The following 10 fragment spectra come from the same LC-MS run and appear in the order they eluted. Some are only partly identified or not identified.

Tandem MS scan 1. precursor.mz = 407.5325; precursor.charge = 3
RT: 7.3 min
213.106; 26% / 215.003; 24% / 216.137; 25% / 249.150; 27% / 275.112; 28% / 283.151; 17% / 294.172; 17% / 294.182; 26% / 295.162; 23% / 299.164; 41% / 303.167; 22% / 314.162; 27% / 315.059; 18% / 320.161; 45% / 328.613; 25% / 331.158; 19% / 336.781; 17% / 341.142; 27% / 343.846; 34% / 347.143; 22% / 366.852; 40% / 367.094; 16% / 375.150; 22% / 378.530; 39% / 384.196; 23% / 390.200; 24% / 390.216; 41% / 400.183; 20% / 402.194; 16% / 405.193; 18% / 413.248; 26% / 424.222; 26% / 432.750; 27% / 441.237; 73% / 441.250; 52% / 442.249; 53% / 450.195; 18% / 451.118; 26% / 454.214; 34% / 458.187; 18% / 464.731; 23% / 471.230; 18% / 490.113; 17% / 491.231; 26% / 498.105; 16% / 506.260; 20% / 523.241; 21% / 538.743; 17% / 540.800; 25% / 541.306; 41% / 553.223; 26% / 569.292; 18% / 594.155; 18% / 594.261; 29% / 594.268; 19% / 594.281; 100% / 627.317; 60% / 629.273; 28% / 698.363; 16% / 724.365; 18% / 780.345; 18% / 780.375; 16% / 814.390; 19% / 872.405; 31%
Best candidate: RHFWADSKSS 90%
Precursor mass error: +1.8 ppm
Explained intensity: 18%
Cleavages seen: 4 of 9
Species: Mus musculus
Observed mass: 1219.576 Da
Annotated peaks:
- y5, 523.241
- y6, 594.268
- y7, 780.345
- b2, 294.172
- b3, 441.237
- b4, 627.317
- b4^2, 314.162
- b5, 698.363
- y3-H2O, 303.167
- y4-H2O, 390.200
- a3, 413.248

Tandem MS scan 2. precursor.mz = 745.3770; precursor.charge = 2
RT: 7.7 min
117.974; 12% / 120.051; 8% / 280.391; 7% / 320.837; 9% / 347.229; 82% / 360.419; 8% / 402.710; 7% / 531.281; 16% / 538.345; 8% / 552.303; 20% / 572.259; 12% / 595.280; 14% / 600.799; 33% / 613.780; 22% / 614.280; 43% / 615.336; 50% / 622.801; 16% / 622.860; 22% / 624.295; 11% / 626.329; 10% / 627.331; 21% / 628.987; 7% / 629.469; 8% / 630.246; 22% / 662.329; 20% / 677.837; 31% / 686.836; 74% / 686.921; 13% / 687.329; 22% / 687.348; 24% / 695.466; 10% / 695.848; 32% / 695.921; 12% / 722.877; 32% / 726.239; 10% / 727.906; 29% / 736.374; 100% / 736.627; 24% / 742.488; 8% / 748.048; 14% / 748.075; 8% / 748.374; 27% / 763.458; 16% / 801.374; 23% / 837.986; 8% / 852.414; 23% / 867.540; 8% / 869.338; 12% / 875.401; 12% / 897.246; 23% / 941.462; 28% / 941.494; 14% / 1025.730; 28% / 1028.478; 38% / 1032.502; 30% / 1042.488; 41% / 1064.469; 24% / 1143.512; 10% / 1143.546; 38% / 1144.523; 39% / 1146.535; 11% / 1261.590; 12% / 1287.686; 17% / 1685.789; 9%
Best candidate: AMKQRYYSDTKV 95%
Precursor mass error: -0.0 ppm
Explained intensity: 39%
Cleavages seen: 7 of 11
Species: Mus musculus
Observed mass: 1488.739 Da
Annotated peaks:
- y3, 347.229
- y7, 875.401
- y10, 1287.686
- b5, 615.336
- b7, 941.462
- b8, 1028.478
- b9, 1143.512
- b9^2, 572.259
- b10^2, 622.801
- b11^2, 686.836
- y5-H2O, 531.281
- b10-H2O^2, 613.780
- b10-NH3^2, 614.280
- b11-H2O^2, 677.837
- precursor-H2O^2, 736.374

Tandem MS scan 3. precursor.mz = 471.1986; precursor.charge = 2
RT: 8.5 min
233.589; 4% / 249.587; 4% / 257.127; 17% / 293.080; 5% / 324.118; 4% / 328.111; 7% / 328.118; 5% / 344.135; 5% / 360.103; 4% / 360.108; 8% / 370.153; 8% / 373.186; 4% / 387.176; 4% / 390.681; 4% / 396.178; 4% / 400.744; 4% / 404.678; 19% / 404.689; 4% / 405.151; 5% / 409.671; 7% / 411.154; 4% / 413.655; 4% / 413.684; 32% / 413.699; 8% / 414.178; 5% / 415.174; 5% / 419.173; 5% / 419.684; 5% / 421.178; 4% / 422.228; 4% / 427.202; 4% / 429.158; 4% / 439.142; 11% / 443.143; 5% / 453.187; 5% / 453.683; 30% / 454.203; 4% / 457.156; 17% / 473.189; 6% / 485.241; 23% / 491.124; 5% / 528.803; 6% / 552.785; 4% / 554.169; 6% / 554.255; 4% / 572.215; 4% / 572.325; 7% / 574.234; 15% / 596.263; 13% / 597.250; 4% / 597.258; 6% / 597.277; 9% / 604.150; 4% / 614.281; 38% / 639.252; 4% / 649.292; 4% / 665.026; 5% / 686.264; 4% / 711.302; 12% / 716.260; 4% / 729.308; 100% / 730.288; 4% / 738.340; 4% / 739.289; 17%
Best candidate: DPDEDLTH 99%
Precursor mass error: +5.6 ppm
Explained intensity: 51%
Cleavages seen: 5 of 7
Species: Mus musculus
Observed mass: 940.383 Da
Annotated peaks:
- y2, 257.127
- y4, 485.241
- y5, 614.281
- y6, 729.308
- y7^2, 413.684
- b3, 328.111
- b4, 457.156
- y5-H2O, 596.263
- y6-H2O, 711.302
- y7-H2O^2, 404.678
- b4-H2O, 439.142
- b5-H2O, 554.169
- int. DED, 360.103
- int. DEDL, 473.189

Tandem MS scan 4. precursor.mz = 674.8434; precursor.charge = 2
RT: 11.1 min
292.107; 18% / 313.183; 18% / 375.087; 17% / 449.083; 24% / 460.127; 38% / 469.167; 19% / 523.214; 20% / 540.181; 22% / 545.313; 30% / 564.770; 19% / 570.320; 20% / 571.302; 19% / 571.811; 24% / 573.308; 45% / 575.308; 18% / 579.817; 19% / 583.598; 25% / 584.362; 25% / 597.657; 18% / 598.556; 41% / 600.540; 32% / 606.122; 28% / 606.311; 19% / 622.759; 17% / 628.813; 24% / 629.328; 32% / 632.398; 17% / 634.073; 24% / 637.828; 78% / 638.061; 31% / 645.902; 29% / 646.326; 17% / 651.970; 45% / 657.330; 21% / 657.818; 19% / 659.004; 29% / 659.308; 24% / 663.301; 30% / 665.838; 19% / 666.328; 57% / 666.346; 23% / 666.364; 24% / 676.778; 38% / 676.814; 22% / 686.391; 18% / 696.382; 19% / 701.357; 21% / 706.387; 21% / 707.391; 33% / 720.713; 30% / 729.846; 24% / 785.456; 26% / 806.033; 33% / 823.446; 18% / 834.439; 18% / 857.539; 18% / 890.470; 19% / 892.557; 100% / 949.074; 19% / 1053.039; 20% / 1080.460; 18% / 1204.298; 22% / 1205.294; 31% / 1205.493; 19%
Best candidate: KAEMIIEKNTDG 90%
Precursor mass error: +1.4 ppm
Explained intensity: 15%
Cleavages seen: 3 of 11
Species: Mus musculus
Observed mass: 1347.672 Da
Annotated peaks:
- y6, 663.301
- b5, 573.308
- b6, 686.391
- b10^2, 579.817
- b10-NH3^2, 571.302
- b11-NH3^2, 628.813
- a5, 545.313
- precursor-H2O^2, 665.838
- precursor-NH3^2, 666.328

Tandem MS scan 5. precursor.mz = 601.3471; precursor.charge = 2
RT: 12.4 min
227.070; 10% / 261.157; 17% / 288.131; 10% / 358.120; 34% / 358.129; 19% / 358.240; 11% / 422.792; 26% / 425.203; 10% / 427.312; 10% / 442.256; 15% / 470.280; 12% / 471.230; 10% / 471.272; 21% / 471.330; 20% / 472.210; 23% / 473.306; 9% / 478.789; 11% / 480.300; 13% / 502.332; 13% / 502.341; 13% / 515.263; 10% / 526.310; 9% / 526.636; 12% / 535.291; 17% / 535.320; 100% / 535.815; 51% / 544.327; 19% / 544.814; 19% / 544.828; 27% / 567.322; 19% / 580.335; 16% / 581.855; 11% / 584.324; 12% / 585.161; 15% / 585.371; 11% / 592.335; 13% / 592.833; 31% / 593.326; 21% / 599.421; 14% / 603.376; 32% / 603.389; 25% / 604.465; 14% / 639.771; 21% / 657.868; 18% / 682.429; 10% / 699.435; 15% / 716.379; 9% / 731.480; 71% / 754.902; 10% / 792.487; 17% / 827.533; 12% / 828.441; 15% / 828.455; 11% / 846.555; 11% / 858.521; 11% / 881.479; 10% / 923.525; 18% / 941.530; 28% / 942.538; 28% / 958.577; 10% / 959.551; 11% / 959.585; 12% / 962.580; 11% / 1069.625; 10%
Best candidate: (+42.01)-AEDIKTKIKN 99%
Precursor mass error: +6.9 ppm
Explained intensity: 51%
Cleavages seen: 9 of 9
Species: Mus musculus
Observed mass: 1200.680 Da
Annotated peaks:
- y2, 261.157
- y4, 502.332
- y5, 603.389
- y6, 731.480
- y7^2, 422.792
- y8, 959.585
- y8^2, 480.300
- y9^2, 544.814
- b3, 358.120
- b7, 828.441
- b8, 941.530
- b8^2, 471.272
- b9, 1069.625
- b9^2, 535.320
- y5-H2O, 585.371
- y7-NH3, 827.533
- y9-H2O^2, 535.815
- b8-H2O, 923.525
- b9-H2O^2, 526.310
- precursor-H2O^2, 592.335
- precursor-NH3^2, 592.833
- int. IKTK, 471.330
- b8 M+1, 942.538

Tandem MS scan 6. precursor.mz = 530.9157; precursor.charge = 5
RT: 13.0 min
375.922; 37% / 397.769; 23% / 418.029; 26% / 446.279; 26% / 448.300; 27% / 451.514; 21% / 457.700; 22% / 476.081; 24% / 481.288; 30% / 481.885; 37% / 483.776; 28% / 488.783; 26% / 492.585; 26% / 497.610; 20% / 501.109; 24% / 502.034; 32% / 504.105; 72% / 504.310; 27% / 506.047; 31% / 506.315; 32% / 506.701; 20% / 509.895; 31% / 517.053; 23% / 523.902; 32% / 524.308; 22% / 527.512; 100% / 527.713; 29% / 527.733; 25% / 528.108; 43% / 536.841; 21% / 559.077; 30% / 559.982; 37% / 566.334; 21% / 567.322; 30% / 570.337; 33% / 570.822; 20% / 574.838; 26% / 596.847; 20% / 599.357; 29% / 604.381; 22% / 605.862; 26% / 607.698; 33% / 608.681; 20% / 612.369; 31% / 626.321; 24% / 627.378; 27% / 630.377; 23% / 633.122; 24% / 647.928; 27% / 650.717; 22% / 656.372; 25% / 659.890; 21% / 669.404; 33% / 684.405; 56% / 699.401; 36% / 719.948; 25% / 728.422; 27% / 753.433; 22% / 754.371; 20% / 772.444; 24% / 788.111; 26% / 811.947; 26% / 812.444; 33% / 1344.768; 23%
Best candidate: QKQKEEQKKLEELKAKAAGKGPLA 60% or anything else 40%
Observed mass: 2649.542 Da
Annotated peaks:
- y8, 684.405
- y11^2, 506.315
- y13^2, 627.378
- b11^2, 699.401
- b16^3, 656.372
- b6-NH3, 754.371
- b13-NH3^2, 811.947
- precursor-NH3^5, 527.512
- precursor-NH3^5 M+1, 527.713
- b13-NH3^2 M+1, 812.444

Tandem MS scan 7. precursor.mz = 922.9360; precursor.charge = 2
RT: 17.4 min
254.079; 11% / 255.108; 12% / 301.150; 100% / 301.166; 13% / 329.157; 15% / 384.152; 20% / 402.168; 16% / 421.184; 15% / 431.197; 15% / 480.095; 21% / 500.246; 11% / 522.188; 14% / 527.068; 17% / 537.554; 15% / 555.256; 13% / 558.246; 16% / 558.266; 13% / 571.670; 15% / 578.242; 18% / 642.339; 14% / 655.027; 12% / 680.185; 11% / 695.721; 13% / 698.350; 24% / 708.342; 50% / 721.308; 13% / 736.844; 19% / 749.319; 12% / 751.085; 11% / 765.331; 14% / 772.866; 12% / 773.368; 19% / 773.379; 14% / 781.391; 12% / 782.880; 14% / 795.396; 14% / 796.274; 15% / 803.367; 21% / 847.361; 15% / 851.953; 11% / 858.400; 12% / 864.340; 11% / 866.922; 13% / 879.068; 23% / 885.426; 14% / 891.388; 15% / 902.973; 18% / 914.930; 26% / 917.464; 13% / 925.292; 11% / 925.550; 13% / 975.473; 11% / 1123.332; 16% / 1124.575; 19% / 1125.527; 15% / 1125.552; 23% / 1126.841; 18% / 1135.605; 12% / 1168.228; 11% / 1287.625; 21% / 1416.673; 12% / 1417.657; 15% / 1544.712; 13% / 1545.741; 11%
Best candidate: GGSAEPAKPDITYQEPQG 90%
Precursor mass error: -0.7 ppm
Explained intensity: 34%
Cleavages seen: 8 of 17
Observed mass: 1843.857 Da
Annotated peaks:
- y3, 301.150
- y5, 558.246
- y6, 721.308
- b5, 402.168
- b8, 698.350
- b9, 795.396
- b12, 1124.575
- b13, 1287.625
- b14^2, 708.342
- b15, 1544.712
- b15^2, 772.866
- b17^2, 885.426
- b4-H2O, 255.108
- b5-H2O, 384.152
- b15^2 M+1, 773.368

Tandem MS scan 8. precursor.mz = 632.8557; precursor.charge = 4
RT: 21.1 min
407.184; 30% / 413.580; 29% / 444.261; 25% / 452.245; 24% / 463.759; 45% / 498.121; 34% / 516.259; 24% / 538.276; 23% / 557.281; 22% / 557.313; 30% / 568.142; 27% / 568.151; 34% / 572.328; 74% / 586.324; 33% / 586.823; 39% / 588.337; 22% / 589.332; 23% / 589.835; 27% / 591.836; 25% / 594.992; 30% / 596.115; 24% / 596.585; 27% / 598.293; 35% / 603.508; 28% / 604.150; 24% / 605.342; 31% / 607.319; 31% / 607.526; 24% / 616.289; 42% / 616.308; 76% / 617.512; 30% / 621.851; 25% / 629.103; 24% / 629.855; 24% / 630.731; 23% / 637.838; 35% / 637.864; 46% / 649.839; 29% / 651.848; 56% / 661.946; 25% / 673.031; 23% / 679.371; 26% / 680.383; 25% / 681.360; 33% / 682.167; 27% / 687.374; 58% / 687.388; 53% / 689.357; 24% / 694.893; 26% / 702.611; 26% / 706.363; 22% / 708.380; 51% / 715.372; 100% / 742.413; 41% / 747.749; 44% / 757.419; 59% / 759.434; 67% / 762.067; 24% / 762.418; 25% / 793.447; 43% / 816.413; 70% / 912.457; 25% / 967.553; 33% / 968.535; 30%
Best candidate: RSAAETVTKGGIMLPEKSQGKVLQ 90%
Precursor mass error: +5.7 ppm
Explained intensity: 38%
Cleavages seen: 10 of 23
Observed mass: 2527.394 Da
Annotated peaks:
- y7, 759.434
- y8^2, 444.261
- y10^2, 557.313
- y12^2, 679.371
- y17^3, 605.342
- y22^3, 762.418
- b6, 616.308
- b7, 715.372
- b8, 816.413
- b12^2, 586.324
- b13^2, 651.848
- b14^2, 708.380
- b20^3, 681.360
- y7-NH3, 742.413
- b6-H2O, 598.293
- b9-H2O^2, 463.759
- a7, 687.374
- b12^2 M+1, 586.823

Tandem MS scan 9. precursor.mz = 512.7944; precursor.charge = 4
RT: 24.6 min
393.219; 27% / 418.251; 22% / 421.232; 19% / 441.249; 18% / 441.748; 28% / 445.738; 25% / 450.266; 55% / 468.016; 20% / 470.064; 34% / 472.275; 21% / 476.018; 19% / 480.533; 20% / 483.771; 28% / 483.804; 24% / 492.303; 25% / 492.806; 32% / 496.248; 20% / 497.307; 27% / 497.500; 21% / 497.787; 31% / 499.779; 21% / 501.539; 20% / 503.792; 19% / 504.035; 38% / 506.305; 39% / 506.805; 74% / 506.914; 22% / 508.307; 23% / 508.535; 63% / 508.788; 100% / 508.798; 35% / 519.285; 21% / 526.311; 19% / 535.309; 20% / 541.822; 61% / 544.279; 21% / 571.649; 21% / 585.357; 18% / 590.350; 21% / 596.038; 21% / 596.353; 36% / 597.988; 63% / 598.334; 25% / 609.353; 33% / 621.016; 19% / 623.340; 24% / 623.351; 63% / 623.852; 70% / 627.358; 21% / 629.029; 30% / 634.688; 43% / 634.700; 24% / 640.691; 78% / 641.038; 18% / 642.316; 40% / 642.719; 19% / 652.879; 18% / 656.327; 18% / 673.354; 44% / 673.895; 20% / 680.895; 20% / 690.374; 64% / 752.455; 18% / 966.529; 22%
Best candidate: KKGERADLIAYLKKATNE 90%
Precursor mass error: +2.9 ppm
Explained intensity: 42%
Cleavages seen: 8 of 17
Species: Mus musculus
Observed mass: 2047.148 Da
Annotated peaks:
- y6, 690.374
- y8, 966.529
- y8^2, 483.771
- y9^2, 519.285
- y16^3, 597.988
- y17^3, 640.691
- b7^2, 393.219
- b9^2, 506.305
- b10^2, 541.822
- b11^2, 623.351
- b16^3, 596.353
- y5-H2O, 544.279
- y6-NH3, 673.354
- y11-NH3^2, 623.852
- b8-NH3^2, 441.249
- b9-NH3^2, 497.787
- precursor-NH3^4, 508.535
- precursor-NH3^4 M+1, 508.788

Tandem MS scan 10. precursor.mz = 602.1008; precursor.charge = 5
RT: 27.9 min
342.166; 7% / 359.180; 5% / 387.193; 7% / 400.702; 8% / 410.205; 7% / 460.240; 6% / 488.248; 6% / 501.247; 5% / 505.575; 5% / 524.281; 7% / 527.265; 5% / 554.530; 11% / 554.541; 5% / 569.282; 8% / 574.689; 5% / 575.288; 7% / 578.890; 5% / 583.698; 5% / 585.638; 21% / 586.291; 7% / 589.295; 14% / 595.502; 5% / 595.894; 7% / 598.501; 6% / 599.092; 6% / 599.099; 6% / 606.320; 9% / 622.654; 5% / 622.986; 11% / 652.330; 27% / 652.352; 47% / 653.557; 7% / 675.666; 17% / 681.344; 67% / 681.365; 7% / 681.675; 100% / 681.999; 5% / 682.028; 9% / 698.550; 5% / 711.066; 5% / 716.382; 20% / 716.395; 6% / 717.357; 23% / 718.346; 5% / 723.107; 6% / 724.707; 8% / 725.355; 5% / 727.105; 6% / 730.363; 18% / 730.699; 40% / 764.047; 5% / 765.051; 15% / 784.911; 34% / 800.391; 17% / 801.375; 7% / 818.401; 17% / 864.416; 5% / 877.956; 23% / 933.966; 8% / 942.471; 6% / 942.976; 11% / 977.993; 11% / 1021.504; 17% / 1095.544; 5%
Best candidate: TPKFDQTFSAEWHQWKSTHRRLYG 90%
Precursor mass error: -0.3 ppm
Explained intensity: 68%
Cleavages seen: 10 of 23
Species: Mus musculus
Observed mass: 3005.468 Da
Annotated peaks:
- y10^2, 652.352
- y11^2, 716.382
- y12^2, 784.911
- y13^2, 877.956
- y13^3, 585.638
- y14^2, 942.471
- y15^2, 977.993
- y15^3, 652.330
- y16^2, 1021.504
- y16^3, 681.344
- y17^3, 730.363
- y18^3, 764.047
- b5, 589.295
- b6, 717.357
- b6^2, 359.180
- b7, 818.401
- y14-NH3^2, 933.966
- b7-H2O, 800.391
- b7-NH3, 801.375
- b7-H2O^2, 400.702
- precursor-H2O^5, 598.501
- int. PKFD, 488.248
- y16^3 M+1, 681.675
- y17^3 M+1, 730.699
- y14^2 M+1, 942.976

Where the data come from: This one is from Mus musculus. Sample details: material: liver; extract: endogenous peptide extract. Digestion enzyme: none used. Analysis was carried out on timsTOF HT.